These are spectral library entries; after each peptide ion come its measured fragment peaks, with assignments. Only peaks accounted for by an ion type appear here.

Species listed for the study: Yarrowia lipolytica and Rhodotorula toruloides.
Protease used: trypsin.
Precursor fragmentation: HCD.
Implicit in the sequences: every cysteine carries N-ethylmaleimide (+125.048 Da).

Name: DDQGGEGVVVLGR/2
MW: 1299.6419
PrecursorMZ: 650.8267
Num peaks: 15
175.117 18 y1
187.071 9 internal-GE
231.059 15 b2
232.139 27 y2
345.223 32 y3
416.142 14 b4
444.292 37 y4
535.797 22 y11(2+)
543.359 52 y5
641.816 25 p-18(2+)
642.435 19 y6
699.450 74 y7
828.484 30 y8
885.509 49 y9
942.535 100 y10
Probability correct: 99%

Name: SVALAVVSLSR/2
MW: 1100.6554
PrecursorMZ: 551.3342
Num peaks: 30
143.117 8 internal-VA-28
157.132 8 internal-AL-28
159.112 50 a2
171.111 7 internal-VA
175.118 4 y1
185.127 10 internal-AL
187.107 37 b2
240.133 4 b3-18
256.164 7 internal-ALA
258.144 57 b3
262.149 6 y2
270.180 2 internal-AVV
284.196 3 internal-VAL
343.233 7 a4
353.218 5 b4-18
355.233 5 internal-VALA
371.227 9 b4
375.234 6 y3
414.270 4 a5
424.255 15 b5-18
442.264 13 b5
462.266 30 y4
513.339 2 a6
523.324 7 b6-18
541.331 4 b6
561.334 52 y5
660.403 65 y6
731.439 100 y7
844.524 35 y8
915.559 73 y9
Probability correct: 99%

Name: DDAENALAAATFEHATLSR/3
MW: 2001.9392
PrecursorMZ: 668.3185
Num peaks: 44
110.070 3 immonium H
120.080 4 immonium F
173.092 4 internal-AT
175.118 6 y1
186.086 4 internal-NA
201.085 12 internal-AE
203.065 12 a2
231.060 43 b2
256.165 5 internal-ALA
274.102 6 a3
299.170 8 internal-NAL
302.098 27 b3
315.129 8 internal-AEN
375.236 4 y3
431.140 10 b4
476.280 10 y4
480.749 8 y8(2+)
528.156 10 b5-17
531.272 22 y9(2+)
547.319 15 y5
557.783 7 y10-18(2+)
566.789 29 y10(2+)
593.304 5 y11-18(2+)
598.209 6 b6-18
599.195 13 b6-17
602.308 59 y11(2+)
616.220 14 b6
628.822 11 y12-18(2+)
637.827 97 y12(2+)
684.377 21 y6
685.362 12 y13-18(2+)
694.369 100 y13(2+)
729.887 54 y14(2+)
786.909 63 y15(2+)
813.419 16 y7
842.425 5 y16-18(2+)
851.430 47 y16(2+)
877.950 5 y17-18(2+)
886.951 25 y17(2+)
960.487 23 y8
1061.536 32 y9
1132.572 30 y10
1203.606 32 y11
1274.654 24 y12
Probability correct: 99%

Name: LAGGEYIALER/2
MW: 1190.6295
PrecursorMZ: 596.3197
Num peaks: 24
136.075 2 immonium Y
157.133 29 a2
175.118 6 y1
185.128 24 b2
187.071 2 internal-GE
242.150 4 b3
244.093 5 internal-GGE
304.161 5 y2
315.129 4 internal-AGGE
400.218 3 y3-17
407.156 2 internal-GGEY
417.246 6 y3
428.215 3 b5
488.283 22 y4
539.778 2 y10(2+)
563.284 3 a6
591.277 5 b6
601.367 19 y5
704.361 2 b7
764.429 31 y6
893.471 9 y7
950.491 13 y8
1007.512 100 y9
1078.548 34 y10
Probability correct: 99%